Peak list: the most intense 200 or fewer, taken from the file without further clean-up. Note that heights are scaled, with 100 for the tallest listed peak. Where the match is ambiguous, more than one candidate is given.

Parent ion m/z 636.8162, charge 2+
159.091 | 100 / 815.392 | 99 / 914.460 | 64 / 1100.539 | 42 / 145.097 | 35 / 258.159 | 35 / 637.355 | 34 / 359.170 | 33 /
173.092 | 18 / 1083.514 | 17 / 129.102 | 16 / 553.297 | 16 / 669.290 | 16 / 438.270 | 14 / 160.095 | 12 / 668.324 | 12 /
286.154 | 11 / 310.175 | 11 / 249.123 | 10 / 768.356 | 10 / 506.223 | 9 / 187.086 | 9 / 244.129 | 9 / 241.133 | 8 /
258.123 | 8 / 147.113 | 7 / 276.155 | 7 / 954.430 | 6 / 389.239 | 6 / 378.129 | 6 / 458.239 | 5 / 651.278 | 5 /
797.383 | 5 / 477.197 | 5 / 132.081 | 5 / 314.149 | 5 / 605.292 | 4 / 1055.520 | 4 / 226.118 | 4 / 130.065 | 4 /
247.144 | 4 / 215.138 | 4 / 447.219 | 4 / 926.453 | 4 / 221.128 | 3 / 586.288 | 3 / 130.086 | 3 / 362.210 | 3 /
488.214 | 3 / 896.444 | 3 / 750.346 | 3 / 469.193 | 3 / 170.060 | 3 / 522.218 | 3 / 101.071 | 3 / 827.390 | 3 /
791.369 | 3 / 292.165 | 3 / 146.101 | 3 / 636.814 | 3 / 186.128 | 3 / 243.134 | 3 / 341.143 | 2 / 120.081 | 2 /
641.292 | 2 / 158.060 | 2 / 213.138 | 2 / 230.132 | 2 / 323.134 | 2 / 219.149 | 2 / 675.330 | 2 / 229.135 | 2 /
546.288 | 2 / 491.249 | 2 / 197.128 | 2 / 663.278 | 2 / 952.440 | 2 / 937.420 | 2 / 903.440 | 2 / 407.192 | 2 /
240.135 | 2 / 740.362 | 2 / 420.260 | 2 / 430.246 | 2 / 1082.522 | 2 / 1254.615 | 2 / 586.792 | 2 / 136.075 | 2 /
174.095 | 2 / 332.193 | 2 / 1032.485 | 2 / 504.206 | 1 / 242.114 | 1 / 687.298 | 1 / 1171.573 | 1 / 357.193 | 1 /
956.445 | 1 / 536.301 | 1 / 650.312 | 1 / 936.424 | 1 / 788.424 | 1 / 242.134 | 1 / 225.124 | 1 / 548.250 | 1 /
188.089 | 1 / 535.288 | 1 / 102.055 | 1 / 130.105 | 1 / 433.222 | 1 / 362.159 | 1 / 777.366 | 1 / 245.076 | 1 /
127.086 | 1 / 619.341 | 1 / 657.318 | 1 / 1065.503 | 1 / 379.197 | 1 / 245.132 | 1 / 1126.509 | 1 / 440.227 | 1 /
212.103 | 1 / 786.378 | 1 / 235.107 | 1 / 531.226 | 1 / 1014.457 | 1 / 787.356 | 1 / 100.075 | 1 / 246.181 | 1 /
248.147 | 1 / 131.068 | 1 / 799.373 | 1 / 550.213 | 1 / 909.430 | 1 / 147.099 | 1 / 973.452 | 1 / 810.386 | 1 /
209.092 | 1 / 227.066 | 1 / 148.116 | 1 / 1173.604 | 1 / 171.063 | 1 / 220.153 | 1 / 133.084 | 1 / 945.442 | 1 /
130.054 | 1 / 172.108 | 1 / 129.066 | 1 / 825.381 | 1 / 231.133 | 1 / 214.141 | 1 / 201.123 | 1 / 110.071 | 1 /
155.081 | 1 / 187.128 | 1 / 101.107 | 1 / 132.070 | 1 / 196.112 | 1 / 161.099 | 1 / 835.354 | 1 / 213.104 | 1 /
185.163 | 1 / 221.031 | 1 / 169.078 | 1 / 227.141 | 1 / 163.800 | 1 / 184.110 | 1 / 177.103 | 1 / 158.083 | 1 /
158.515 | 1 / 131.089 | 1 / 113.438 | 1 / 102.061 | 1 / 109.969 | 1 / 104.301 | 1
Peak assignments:
y1 +K 147.113
y2 +Y 310.175
y3 +K 438.270
y4 +D 553.297
y5 +D 668.324
y6 +F 815.392
y7 +V 914.460
y8 +W 1100.539
y9 +A 1171.573
y9 2+ 586.288
b2 +TA 173.092
b3 +W 359.170
b4 +V 458.239
b7 +FDD 835.354
b9 +KY 1126.509
y1-H2O 129.102
y1-NH3 130.086
y2-H2O 292.165
y3-H2O 420.260
y4-H2O 535.288
y5-H2O 650.312
y6-H2O 797.383
y7-H2O 896.444
y8-H2O 1082.522
y8-NH3 1083.514
b2-H2O 155.081
b4-H2O 440.227
b8-H2O 945.442
a2 145.097
a4 430.246
p 2+ 636.814
int VF-CO 219.149
int DK 244.129
int VF 247.144
int AW 258.123
int WV-CO 258.159
int WV 286.154
int AWV 357.193
int FDD 378.129
int DKY 407.192
int WVF 433.222
int VFDD 477.197
int FDDK 506.223
int DDKY 522.218
int WVFD 548.250
imm K 101.107
imm F 120.081
imm Y 136.075
imm W 159.091
y1-NH3 13C 131.089
a2 13C 146.101
y1 13C 148.116
imm W 13C 160.095
imm W 13C2 161.099
b2 13C 174.095
int VF-CO 13C 220.153
int DK 13C 245.132
int VF 13C 248.147
y9 2+ 13C 586.792
Likeliest peptide: TAWVFDDKYK, probability 0.99
Elemental formula: C61H85N13O17
Precursor mass error: -0.6 ppm
Intensity explained: 71%
Bond coverage: 9 of 9
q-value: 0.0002
Measured neutral mass: 1271.618 Da

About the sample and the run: Digestion of the proteins employed trypsin. The experiment used Orbitrap Fusion Lumos as its mass spectrometer.